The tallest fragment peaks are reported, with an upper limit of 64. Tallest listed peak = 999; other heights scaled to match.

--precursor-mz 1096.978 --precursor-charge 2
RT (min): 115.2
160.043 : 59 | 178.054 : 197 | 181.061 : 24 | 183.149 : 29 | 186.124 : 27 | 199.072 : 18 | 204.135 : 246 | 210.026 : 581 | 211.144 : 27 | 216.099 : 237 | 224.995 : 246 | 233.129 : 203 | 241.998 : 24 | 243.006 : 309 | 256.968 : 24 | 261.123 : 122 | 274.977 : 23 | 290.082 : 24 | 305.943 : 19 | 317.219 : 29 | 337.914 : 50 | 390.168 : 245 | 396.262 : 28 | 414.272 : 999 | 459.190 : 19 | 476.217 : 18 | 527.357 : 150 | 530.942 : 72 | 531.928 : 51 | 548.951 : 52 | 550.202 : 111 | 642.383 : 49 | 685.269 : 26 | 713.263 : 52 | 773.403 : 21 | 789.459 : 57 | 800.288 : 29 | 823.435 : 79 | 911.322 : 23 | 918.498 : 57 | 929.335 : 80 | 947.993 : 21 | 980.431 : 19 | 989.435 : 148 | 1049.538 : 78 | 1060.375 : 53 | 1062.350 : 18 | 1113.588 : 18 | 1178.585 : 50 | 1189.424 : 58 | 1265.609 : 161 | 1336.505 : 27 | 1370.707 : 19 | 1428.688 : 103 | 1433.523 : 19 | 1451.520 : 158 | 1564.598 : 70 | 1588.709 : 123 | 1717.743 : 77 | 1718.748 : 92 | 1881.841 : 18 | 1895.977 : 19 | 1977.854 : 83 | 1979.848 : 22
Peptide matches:
1. SQPYEC[Carbamidomethyl]YSEMEFDIPIGK | near certain
Molecular formula: C97H141N21O33S2
Bond coverage: 14 of 17
Neutral mass: 2191.941 Da
Fragment matches: 183.149 is internal IP-CO, 186.124 is y2-H2O, 199.072 is b2-NH3, 204.135 is y2, 211.144 is internal IP, 216.099 is b2, 233.129 is internal PY-CO, 261.123 is internal PY, 290.082 is internal EC[Carbamidomethyl], 317.219 is y3, 390.168 is internal PYE, 396.262 is y4-H2O, 414.272 is y4, 459.190 is b4-NH3, 476.217 is b4, 527.357 is y5, 550.202 is internal PYEC[Carbamidomethyl], 642.383 is y6, 713.263 is internal PYEC[Carbamidomethyl]Y, 789.459 is y7, 911.322 is b7-NH3, 918.498 is y8, 980.431 is y16-H2O++, 989.435 is y16++, 1049.538 is y9, 1178.585 is y10, 1265.609 is y11, 1428.688 is y12, 1588.709 is y13, 1717.743 is y14, 1718.748 is y14 iso1, 1977.854 is y16

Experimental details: Proteolysis was carried out with trypsin. Instrument of acquisition: Q Exactive.